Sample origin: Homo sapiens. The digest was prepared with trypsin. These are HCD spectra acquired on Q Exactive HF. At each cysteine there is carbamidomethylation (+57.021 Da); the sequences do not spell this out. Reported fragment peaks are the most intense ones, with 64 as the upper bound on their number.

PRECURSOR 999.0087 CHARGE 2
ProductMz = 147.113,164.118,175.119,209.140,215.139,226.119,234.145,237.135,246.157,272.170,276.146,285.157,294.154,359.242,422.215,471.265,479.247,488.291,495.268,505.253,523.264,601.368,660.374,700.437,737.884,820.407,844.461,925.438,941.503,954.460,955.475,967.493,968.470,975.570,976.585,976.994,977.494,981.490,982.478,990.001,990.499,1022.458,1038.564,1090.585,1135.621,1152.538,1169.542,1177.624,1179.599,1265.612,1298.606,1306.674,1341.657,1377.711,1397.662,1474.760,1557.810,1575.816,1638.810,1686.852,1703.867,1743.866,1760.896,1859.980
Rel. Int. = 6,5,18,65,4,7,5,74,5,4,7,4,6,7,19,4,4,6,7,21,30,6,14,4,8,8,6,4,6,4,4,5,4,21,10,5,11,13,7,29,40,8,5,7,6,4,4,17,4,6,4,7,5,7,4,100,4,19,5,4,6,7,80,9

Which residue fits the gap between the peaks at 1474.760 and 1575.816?
Peak-to-peak difference 101.056; matches threonine (T), residue mass 101.048.

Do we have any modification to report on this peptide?
The answer is no.

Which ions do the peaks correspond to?
y1 175.119; a2 209.140; b2 237.135; y2 246.157; b3-H2O 276.146; internal VGQ 285.157; b3 294.154; y3 359.242; b4 422.215; y4-NH3 471.265; y4 488.291; a5 495.268; b5-H2O 505.253; b5 523.264; y5 601.368; y6 700.437; y13 2+ 737.884; b8 820.407; y8 975.570; parent-H2O 2+ 990.001; parent-NH3 2+ 990.499; b10 1022.458; y9 1090.585; b11 1169.542; y10 1177.624; y11 1306.674; y12 1377.711; y13 1474.760; y14-H2O 1557.810; y14 1575.816; y15-NH3 1686.852; y15 1703.867; y16-NH3 1743.866; y16 1760.896; y17 1859.980

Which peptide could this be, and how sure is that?
HVGQTPAESDFQVLEIAR
Reliability: very high, 99%